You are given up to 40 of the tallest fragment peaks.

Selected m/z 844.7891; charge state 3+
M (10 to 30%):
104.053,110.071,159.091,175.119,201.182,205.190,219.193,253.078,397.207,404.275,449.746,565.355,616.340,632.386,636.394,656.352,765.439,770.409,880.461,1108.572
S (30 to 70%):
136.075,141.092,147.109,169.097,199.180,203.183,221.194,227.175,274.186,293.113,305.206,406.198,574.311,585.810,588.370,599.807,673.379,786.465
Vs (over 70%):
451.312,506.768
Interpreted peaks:
y_1 +K(+304.21) 451.312
y_2 +N 565.355
y_3 +A 636.394
y_4 +E 765.439
y_5 +D 880.461
y_7 +DL 1108.572
b_1 +(+304.21)-V 404.275
b_3 +LD 632.386
b_5^2+ +HE 449.746
b_6^2+ +N 506.768
b_7^2+ +W 599.807
b_8^2+ +I 656.352
b_10^2+ +ID 770.409
imm H 110.071
imm W 159.091
Interpretation: (+304.21)-VLDHENWIIDLDEANK(+304.21) - 99%
Modified residues: an iTRAQ 8-plex tag on the N-terminus and an iTRAQ 8-plex tag on K16; Chemical formula: C99[13C]14H178N28[15N]2O35; Precursor error: -1.0 ppm; Matched intensity: 35%; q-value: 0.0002; Protein match: Sphingomyelin phosphodiesterase (C7M84_008953, A0A3R7PI37); Residues: 433-448; Protein's organism: Penaeus vannamei; Measured neutral mass: 2531.345 Da

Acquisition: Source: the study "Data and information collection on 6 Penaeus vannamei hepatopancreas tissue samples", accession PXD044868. The sample material stems from Penaeus vannamei. The sample: material: hepatopancreas; treatment: white spot syndrome virus infection; time: 12 h post infection. The digest was prepared with trypsin. The mass spectrometer used for acquisition was Q Exactive HF.